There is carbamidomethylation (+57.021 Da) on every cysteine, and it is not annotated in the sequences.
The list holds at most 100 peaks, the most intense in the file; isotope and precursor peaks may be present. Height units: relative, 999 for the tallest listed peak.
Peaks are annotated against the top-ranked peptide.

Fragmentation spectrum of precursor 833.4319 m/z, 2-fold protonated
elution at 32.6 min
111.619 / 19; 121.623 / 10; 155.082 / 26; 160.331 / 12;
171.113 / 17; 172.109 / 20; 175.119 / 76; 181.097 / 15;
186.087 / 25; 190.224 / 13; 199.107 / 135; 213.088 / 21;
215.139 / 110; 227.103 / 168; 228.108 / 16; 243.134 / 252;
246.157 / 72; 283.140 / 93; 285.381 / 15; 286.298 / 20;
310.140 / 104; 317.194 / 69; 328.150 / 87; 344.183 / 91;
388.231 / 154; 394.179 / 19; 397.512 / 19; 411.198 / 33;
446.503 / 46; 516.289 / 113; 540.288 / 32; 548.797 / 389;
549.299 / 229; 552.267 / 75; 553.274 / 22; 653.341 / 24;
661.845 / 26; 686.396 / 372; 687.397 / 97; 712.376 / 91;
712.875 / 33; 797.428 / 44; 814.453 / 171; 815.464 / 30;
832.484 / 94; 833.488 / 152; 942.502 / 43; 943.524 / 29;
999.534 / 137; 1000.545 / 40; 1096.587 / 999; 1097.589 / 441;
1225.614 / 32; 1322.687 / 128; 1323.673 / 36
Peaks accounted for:
mz,ion
175.119,y1 +R
246.157,y2 +A
317.194,y3 +A
388.231,y4 +A
516.289,y5 +Q
686.396,y7 +GL
814.453,y8 +Q
999.534,y10 +GQ
1096.587,y11 +P
548.797,y11^2
1322.687,y13 +PE
661.845,y13^2
712.376,y14^2 +T
243.134,b2 +LE
344.183,b3 +T
797.428,y8-NH3
540.288,y11-NH3^2
552.267,b5-H2O
215.139,a2
155.082,internal PG
171.113,internal GL
181.097,internal TP-H2O
186.087,internal GQ
199.107,internal TP
227.103,internal PE
283.140,internal PGQ
310.140,internal ETP-H2O
328.150,internal ETP
411.198,internal PGQQ
228.108,internal PE iso1
549.299,y11^2 iso1
553.274,b5-H2O iso1
687.397,y7 iso1
712.875,y14^2 iso1
1000.545,y10 iso1
1097.589,y11 iso1
Likeliest peptide: LETPEPGQQGLQAAAR (confidence 99%)
Mods: none | Molecular formula: C70H116N22O25 | Error: +0.6 ppm | Bond coverage: 11 of 15 | Source protein: Protein PIMREG (PIMREG, Q9BSJ6) | Position in protein: 72-87 | Measured neutral mass: 1664.849 Da

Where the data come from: Sample: Homo sapiens. Proteins were proteolysed with trypsin. The method of fragmentation was HCD.